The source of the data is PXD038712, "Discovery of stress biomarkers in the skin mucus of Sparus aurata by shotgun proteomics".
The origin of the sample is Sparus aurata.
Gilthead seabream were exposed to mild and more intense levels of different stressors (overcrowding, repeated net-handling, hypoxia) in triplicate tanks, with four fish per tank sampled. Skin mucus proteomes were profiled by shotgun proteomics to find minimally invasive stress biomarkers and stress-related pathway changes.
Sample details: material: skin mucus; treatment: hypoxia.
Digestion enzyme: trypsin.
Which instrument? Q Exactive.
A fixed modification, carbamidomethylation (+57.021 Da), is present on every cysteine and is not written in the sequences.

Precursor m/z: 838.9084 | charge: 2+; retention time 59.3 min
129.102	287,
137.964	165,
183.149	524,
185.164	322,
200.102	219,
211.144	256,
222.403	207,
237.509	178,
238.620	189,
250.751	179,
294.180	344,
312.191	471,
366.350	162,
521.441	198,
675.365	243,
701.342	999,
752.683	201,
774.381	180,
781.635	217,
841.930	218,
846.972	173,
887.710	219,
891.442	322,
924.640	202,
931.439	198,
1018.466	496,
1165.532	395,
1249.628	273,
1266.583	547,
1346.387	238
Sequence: AEPLTFSTEPGPSDTK (0.90)
Formula: C73H113N17O28
Monoisotopic mass: 1675.7941 Da
Error: +4.9 ppm
Matched intensity: 42%
Bonds covered: 5 of 15
Identified fragments:
129.102	287 y1-18,
137.964	165 none,
183.149	524 none,
185.164	322 none,
200.102	219 none,
211.144	256 none,
222.403	207 none,
237.509	178 none,
238.620	189 none,
250.751	179 none,
294.180	344 int(PLT-18),
312.191	471 int(PLT),
366.350	162 none,
521.441	198 none,
675.365	243 none,
701.342	999 y7,
752.683	201 none,
774.381	180 none,
781.635	217 none,
841.930	218 none,
846.972	173 none,
887.710	219 none,
891.442	322 none,
924.640	202 none,
931.439	198 y9,
1018.466	496 y10,
1165.532	395 y11,
1249.628	273 none,
1266.583	547 y12,
1346.387	238 none